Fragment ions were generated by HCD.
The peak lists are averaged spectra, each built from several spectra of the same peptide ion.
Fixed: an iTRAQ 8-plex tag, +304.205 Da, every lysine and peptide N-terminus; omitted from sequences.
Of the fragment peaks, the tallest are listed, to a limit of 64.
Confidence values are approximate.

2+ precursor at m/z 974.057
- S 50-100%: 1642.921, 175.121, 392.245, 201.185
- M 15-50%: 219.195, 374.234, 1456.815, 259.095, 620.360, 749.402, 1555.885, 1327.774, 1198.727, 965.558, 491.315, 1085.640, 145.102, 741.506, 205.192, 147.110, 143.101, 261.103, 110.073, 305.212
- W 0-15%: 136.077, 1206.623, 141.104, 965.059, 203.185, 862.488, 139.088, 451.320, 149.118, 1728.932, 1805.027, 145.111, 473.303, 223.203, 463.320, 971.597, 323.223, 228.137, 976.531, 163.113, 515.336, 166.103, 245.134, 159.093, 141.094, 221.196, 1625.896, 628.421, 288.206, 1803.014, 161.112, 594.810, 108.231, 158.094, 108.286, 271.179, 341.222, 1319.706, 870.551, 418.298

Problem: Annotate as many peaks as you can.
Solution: b12-NH3 = 1642.921, y1 = 175.121, b1 = 392.245, y12 = 1456.815, EE internal = 259.095, b3 = 620.360, b4 = 749.402, y13 = 1555.885, y11 = 1327.774, y10 = 1198.727, precursor-NH3²⁺ = 965.558, b2 = 491.315, y9 = 1085.640, y6 = 741.506, intact tag = 305.212, b8 = 1206.623, precursor-H2O²⁺ = 965.059, b5 = 862.488, b2-H2O = 473.303, a2 = 463.320, y8 = 971.597, LN internal = 228.137, b6 = 976.531, y4 = 515.336, y5 = 628.421, y2 = 288.206, y1-NH3 = 158.094, y2-NH3 = 271.179, LLN internal = 341.222, b9 = 1319.706, y7 = 870.551

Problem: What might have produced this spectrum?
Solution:
#1 SVEELNTELLNLLR, probability 0.99

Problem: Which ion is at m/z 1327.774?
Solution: m/z 1327.774 = y11; the last 11 residues (ELNTELLNLLR), charge 1+.

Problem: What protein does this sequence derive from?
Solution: Large ribosomal subunit protein uL29 (rpmC, P0A7M6), residues 10 to 23.

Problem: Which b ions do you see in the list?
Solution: b1, b2, b3, b4, b5, b6, b8 and b9.